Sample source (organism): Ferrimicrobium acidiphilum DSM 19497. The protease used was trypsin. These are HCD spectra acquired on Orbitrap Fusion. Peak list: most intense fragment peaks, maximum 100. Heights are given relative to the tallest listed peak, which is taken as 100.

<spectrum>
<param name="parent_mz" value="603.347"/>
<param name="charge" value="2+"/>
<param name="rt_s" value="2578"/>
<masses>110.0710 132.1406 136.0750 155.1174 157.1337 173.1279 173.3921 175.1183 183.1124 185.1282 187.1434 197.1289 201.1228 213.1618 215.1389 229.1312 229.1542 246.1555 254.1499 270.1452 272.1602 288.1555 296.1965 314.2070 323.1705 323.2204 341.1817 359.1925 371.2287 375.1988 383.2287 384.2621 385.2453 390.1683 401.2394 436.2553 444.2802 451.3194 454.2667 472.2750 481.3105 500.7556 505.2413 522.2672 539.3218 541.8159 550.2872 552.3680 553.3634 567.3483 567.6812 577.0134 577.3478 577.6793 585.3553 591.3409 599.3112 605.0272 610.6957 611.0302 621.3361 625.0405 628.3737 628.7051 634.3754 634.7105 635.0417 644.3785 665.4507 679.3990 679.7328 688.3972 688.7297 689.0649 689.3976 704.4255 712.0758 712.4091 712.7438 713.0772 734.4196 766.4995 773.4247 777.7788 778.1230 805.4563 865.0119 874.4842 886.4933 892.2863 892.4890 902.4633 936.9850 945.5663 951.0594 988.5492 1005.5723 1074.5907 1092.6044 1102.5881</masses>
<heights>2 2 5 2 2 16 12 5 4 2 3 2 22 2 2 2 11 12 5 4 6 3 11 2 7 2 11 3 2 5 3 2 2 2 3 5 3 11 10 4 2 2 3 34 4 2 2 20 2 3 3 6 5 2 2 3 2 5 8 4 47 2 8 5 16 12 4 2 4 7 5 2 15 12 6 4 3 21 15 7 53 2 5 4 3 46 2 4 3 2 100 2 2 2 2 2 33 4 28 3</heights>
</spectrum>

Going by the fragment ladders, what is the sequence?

The precursor is at m/z 603.347, its charge is 2+, and its neutral mass is 1204.679 Da.

Reading from the C-terminal end, the y series starts at water plus a proton (19.018):
y1 175.1183: +156.1005 = R
y2 246.1555: +71.0372 = A
y3 375.1988: +129.0433 = E
y4 522.2672: +147.0684 = F
y5 621.3361: +99.0689 = V
y6 734.4196: +113.0835 = L/I
y7 805.4563: +71.0367 = A
y8 892.4890: +87.0327 = S
y9 1005.5723: +113.0833 = L/I
y10 1092.6044: +87.0321 = S
Step from the final y ion to the whole peptide (MH+): 113.08 = L/I

b series, N-terminal end first, starting from the mass of a proton (1.007):
b2 201.1228: +200.1155 = possibly L/I + S, or T + V
b3 314.2070: +113.0842 = L/I
b4 401.2394: +87.0324 = S
b5 472.2750: +71.0356 = A
b6 585.3553: +113.0803 = L/I

Match = LSLSALVFEAR, mass (calc.) = 1204.682 Da. Caveat: nothing in these steps tells L from I.

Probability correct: 99%
Labelled peaks: y1+ (175.1183) | y2+ (246.1555) | y3+ (375.1988) | y4+ (522.2672) | y5+ (621.3361) | y6+ (734.4196) | y7+ (805.4563) | y8+ (892.4890) | y9+ (1005.5723) | y10+ (1092.6044) | b2+ (201.1228) | b3+ (314.2070) | b4+ (401.2394) | b5+ (472.2750) | b6+ (585.3553) | y2-NH3+ (229.1312) | y4-NH3+ (505.2413) | y8-H2O+ (874.4842) | y9-NH3+ (988.5492) | y10-H2O+ (1074.5907) | b2-H2O+ (183.1124) | b3-H2O+ (296.1965) | b4-H2O+ (383.2287) | b5-H2O+ (454.2667) | b6-H2O+ (567.3483) | a2+ (173.1279) | a5+ (444.2802) | internal AL-CO (157.1337) | internal AL (185.1282) | internal LV (213.1618) | internal LSA-H2O (254.1499) | internal SLS-H2O (270.1452) | internal LSA (272.1602) | internal SLS (288.1555) | internal SLSA (359.1925) | internal SALV (371.2287) | internal LSAL (385.2453)